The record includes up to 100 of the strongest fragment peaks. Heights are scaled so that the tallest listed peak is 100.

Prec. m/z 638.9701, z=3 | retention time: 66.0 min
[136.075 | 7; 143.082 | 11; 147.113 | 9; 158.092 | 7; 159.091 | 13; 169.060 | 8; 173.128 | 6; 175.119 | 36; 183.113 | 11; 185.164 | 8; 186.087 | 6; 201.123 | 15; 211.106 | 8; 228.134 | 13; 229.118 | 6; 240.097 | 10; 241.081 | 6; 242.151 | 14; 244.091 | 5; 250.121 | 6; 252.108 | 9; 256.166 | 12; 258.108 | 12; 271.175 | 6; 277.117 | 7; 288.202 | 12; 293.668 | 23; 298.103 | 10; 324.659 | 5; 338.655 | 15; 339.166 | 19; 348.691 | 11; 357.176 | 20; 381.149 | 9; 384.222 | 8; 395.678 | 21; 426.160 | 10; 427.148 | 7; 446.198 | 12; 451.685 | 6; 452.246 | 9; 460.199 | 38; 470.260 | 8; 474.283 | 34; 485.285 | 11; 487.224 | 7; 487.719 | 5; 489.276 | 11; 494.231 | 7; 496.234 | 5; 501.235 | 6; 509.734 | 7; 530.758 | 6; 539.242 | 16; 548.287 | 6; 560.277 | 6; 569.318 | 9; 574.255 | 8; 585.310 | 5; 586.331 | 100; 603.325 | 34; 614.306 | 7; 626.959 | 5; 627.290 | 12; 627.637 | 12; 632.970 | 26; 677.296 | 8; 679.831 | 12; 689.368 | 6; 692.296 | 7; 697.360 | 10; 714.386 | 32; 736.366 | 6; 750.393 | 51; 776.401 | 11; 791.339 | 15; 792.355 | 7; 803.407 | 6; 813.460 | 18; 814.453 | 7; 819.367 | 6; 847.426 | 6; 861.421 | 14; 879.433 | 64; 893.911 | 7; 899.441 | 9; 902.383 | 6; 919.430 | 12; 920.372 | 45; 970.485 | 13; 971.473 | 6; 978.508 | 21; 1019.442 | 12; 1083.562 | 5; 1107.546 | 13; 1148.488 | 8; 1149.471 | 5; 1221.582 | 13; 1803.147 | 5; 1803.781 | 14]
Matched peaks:
158.092	a2
159.091	immonium W
169.060	b2-NH3
175.119	y1
186.087	b2
201.123	int(EV-CO)
211.106	int(EV-H2O)
229.118	int(EV)
244.091	int(NE)
252.108	int(HN)
271.175	y2-NH3
277.117	int(EF)
288.202	y2
298.103	b3-NH3
338.655	b6-H2O²⁺
381.149	int(HNE)
395.678	b7-H2O²⁺
426.160	b4-H2O
427.148	b4-NH3
460.199	b8-H2O²⁺
474.283	y3
509.734	b9-H2O²⁺
539.242	b5-H2O
574.255	b10-H2O²⁺
585.310	y4-H2O
603.325	y4
632.970	p-H2O³⁺
677.296	b6-NH3
679.831	y10²⁺
736.366	y11²⁺
750.393	y5
791.339	b7-NH3
861.421	y6-H2O
879.433	y6
893.911	y14²⁺
920.372	b8-NH3
978.508	y7
1019.442	b9-NH3
1107.546	y8
1148.488	b10-NH3
1221.582	y9
Plausible peptides:
1) QGEEIHNEVEFEWLR (99%)
PTMs: none | Cleavages seen: 13 of 14 | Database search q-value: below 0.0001 | Species: Homo sapiens | Order not shown by the fragments: none

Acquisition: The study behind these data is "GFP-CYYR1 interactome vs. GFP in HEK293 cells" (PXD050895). Source species: Homo sapiens. The sample: strain: HEK293; material: cell lysate; extract: GFP-Trap affinity pull-down. The peptides result from digestion with trypsin. Instrument: Q Exactive HF-X; fragmentation: HCD.